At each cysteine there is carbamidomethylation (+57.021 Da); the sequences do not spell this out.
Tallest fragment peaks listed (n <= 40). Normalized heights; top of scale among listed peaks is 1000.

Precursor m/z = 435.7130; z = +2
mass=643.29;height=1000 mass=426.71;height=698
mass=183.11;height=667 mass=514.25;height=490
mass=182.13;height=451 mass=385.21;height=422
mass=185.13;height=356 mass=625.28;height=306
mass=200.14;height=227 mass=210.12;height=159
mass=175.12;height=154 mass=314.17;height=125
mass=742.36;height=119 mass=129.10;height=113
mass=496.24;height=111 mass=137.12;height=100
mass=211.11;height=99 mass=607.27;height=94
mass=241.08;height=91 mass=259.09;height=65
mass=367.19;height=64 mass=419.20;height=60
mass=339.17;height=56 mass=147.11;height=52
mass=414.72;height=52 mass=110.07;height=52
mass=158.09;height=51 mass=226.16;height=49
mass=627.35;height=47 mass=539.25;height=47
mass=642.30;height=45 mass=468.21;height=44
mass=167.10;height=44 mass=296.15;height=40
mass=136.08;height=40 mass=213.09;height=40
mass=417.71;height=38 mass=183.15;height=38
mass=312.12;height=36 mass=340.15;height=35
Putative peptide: QVEEAER[Label:13C(6)15N(4)]
ID confidence: confident, 99%
Alternatives: none close
PTMs: a heavy SILAC label on R7
Elemental formula: C28[13C]6H57N7[15N]4O15
Theoretical neutral mass: 869.4118 Da
Precursor error: -0.4 ppm
Intensity explained: 66%
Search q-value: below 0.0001
Order not shown by the fragments: none
Peak identities: y1 = 185.13, a2 = 200.14, b2-H2O = 210.12, b2-NH3 = 211.11, int. EE-H2O = 241.08, int. EE = 259.09, y2 = 314.17, b3-H2O = 339.17, b3-NH3 = 340.15, y3 = 385.21, precursor-H2O^2 = 426.71, b4-H2O = 468.21, y4-H2O = 496.24, y4 = 514.25, b5-H2O = 539.25, y5-H2O = 625.28, y5 = 643.29, y6 = 742.36

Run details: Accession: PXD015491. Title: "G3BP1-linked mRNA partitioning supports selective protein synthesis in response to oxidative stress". Species of origin: Homo sapiens. Recorded for this sample: strain: PC-3; material: cells; extract: streptavidin pull-down of APEX-biotinylated proteins; silac mix: light empty-vector APEX control and heavy APEX-G3BP1. Proteolysis: trypsin. MS instrument: Orbitrap Fusion Lumos | fragmentation: HCD.